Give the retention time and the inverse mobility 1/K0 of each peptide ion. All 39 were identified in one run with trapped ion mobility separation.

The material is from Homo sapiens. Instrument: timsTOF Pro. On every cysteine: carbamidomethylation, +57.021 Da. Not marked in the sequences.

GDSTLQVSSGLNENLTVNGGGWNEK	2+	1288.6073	74.2	1.316
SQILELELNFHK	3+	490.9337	66.3	0.819
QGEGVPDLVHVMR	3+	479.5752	54.9	0.818
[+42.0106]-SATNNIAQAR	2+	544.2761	30.6	0.890
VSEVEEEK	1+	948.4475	29.7	1.232
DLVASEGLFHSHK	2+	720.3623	42.5	1.057
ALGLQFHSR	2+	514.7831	34.6	0.881
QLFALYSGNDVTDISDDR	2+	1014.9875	75.0	1.192
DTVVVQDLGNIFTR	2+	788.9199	84.5	1.045
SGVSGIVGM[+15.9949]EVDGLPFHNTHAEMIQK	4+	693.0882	66.3	1.005
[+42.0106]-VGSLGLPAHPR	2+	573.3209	58.2	0.914
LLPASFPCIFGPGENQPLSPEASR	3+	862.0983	91.5	0.995
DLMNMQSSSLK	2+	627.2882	49.6	0.939
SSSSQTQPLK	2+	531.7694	8.2	0.831
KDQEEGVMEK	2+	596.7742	11.9	0.891
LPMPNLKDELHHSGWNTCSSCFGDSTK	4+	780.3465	60.1	0.919
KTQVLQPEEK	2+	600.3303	16.6	0.943
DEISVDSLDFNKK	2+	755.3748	53.8	1.051
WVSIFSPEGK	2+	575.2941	64.6	0.881
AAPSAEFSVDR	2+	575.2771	37.0	0.877
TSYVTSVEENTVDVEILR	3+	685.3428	74.9	0.934
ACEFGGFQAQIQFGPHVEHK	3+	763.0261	59.1	0.966
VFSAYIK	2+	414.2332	40.1	0.776
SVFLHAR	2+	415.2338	21.7	0.805
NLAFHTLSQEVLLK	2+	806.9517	65.3	1.103
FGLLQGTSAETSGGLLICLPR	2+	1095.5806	93.5	1.231
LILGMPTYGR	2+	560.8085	61.8	0.896
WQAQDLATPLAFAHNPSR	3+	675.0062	67.3	0.975
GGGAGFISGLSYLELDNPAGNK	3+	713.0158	86.7	0.925
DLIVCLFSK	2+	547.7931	82.0	0.912
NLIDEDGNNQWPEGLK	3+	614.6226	58.7	0.837
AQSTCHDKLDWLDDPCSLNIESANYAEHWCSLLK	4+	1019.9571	88.0	1.009
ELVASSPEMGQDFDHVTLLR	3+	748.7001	71.8	0.997
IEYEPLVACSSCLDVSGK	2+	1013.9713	66.5	1.196
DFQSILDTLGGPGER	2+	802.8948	88.0	1.022
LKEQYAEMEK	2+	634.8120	23.7	0.945
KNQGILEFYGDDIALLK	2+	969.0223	82.6	1.194
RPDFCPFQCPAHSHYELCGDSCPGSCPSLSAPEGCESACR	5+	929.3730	56.3	1.061
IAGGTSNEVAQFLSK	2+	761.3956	60.0	1.020